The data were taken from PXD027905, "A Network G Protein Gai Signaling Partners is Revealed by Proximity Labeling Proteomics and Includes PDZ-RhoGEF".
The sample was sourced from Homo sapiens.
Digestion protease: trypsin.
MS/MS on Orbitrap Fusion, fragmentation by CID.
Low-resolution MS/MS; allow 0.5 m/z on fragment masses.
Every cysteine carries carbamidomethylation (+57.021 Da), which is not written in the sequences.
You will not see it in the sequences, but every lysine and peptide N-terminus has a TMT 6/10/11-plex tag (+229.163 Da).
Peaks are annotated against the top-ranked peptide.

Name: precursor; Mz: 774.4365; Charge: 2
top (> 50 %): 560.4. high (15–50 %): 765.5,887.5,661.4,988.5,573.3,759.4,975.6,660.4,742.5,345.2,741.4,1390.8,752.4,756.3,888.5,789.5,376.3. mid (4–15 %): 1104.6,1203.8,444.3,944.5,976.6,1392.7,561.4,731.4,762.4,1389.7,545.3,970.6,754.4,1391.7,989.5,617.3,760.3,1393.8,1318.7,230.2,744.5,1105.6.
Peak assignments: 376.3 (y1 +K); 560.4 (y3 +PS); 661.4 (y4 +T); 789.5 (y5 +Q); 975.6 (y7 +SV); 1104.6 (y8 +E); 1203.8 (y9 +V); 345.2 (b1 +D); 444.3 (b2 +V); 573.3 (b3 +E); 660.4 (b4 +S); 759.4 (b5 +V); 887.5 (b6 +Q); 988.5 (b7 +T); 741.4 (b5-H2O); 970.6 (b7-H2O); 545.3 (a3); 731.4 (a5); 765.5 (parent-H2O^2); 561.4 (y3 13C); 760.3 (b5 13C); 976.6 (y7 13C); 989.5 (b7 13C); 1105.6 (y8 13C)
Interpretation: DVESVQTPSK
Assignment confidence: very strong, 99%
Modifications: only the fixed ones | Formula: C61[13C]8H116N14[15N]2O23 | Mass error: -1.5 ppm | Explained intensity: 75% | Bond coverage: 8 of 9 | Organism: Homo sapiens | Measured neutral mass: 1546.858 Da